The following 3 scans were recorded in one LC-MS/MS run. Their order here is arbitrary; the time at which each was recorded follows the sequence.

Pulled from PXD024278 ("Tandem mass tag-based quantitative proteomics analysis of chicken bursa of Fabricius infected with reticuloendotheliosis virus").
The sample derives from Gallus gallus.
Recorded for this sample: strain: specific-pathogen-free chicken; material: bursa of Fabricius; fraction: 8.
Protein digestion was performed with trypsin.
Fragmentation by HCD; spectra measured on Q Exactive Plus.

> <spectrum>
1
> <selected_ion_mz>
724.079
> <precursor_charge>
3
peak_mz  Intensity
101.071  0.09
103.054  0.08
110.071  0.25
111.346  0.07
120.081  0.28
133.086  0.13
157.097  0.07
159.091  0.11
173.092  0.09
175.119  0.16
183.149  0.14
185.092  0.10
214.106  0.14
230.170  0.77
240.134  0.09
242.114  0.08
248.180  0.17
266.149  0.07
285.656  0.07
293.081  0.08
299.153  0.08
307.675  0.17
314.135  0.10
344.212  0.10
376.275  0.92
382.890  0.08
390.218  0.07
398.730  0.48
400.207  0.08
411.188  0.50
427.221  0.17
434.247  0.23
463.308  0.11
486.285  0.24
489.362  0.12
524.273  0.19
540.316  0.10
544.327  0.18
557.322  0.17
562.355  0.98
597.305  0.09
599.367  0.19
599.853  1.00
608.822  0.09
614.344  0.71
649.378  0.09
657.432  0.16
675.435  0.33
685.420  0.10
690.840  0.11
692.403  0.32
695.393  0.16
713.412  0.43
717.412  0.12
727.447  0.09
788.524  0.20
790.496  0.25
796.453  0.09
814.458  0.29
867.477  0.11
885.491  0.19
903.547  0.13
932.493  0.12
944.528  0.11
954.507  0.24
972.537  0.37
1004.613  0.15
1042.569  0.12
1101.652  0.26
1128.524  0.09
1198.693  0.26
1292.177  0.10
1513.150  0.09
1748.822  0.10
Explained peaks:
  376.28 y1
  562.36 y2
  675.44 y3
  788.52 y4
  903.55 y5
  1101.65 y7
  1198.69 y8
  599.85 y8++
  486.29 b3
  557.32 b4
  614.34 b5
  713.41 b6
  814.46 b7
  885.49 b8
  972.54 b9
  695.39 b6-H2O
  796.45 b7-H2O
  867.48 b8-H2O
  954.51 b9-H2O
  685.42 a6
  944.53 a9
  157.10 internal-GV
  173.09 internal-TA
  185.09 internal-SP
  314.14 internal-PTD
  411.19 internal-PPTD
  524.27 internal-PPTDL
  159.09 imm W
  230.17 tag ion
Rank 1: (+229.16)-AANAGVTASPPTDLIWK(+229.16)
Est. probability: 0.99
Eluted at 29.5 min

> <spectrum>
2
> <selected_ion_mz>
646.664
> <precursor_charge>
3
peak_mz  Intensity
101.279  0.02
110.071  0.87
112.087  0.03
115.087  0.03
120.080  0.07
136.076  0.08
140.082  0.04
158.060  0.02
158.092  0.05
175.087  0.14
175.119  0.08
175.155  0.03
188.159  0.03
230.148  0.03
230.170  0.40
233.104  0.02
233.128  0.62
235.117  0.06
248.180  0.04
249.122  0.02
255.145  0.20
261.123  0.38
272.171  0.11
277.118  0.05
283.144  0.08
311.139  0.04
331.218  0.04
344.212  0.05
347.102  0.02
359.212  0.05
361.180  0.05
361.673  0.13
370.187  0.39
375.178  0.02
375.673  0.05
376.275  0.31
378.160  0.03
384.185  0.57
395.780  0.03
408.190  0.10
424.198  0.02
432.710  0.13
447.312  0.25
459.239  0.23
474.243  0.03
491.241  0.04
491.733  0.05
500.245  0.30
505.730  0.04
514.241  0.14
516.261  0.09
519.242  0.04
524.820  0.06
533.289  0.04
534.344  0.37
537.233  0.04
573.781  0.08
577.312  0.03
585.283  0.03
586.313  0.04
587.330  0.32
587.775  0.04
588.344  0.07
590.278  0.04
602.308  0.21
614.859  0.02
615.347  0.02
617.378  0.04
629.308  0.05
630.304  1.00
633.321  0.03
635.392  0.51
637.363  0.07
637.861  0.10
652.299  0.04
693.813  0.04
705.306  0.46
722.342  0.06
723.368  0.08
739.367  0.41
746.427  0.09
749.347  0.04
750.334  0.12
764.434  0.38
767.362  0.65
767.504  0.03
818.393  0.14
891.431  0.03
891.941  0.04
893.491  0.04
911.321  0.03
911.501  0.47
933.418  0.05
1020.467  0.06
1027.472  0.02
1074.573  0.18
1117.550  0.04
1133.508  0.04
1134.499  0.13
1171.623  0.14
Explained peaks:
  376.28 y1
  447.31 y2
  534.34 y3
  635.39 y4
  764.43 y5
  911.50 y6
  1074.57 y7
  1171.62 y8
  586.31 y8++
  344.21 b1
  459.24 b2
  516.26 b3
  630.30 b4
  767.36 b5
  384.19 b5++
  432.71 b6++
  1027.47 b7
  514.24 b7++
  587.78 b8++
  652.30 b9++
  617.38 y4-H2O
  746.43 y5-H2O
  893.49 y6-H2O
  577.31 y8-H2O++
  749.35 b5-H2O
  750.33 b5-NH3
  375.18 b5-H2O++
  375.67 b5-NH3++
  424.20 b6-NH3++
  505.73 b7-NH3++
  693.81 b10-H2O++
  602.31 a4
  739.37 a5
  233.13 internal-PY-CO
  235.12 internal-HP
  249.12 internal-FE-CO
  261.12 internal-PY
  277.12 internal-FE
  283.14 internal-YF-CO
  311.14 internal-YF
  408.19 internal-PYF
  537.23 internal-PYFE
  110.07 imm H
  120.08 imm F
  136.08 imm Y
  230.17 tag ion
Rank 1: (+229.16)-NN(+0.98)GNHPYFETSAK(+229.16)
Est. probability: 0.99
Eluted at 14.8 min

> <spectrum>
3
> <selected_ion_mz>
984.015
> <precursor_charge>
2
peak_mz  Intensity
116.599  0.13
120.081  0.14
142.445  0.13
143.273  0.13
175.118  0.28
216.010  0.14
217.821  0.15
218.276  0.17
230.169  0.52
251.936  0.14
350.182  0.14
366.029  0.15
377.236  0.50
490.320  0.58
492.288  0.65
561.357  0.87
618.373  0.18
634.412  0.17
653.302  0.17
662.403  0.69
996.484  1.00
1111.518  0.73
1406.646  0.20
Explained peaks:
  175.12 y1
  492.29 y4
  996.48 y9
  1111.52 y10
  653.30 y12++
  1406.65 y13
  377.24 b1
  490.32 b2
  561.36 b3
  662.40 b4
  634.41 a4
  120.08 imm F
  230.17 tag ion
Rank 1: (+229.16)-FLATPPN(+0.98)GNFADAVFR
Est. probability: 0.98
Eluted at 33.1 min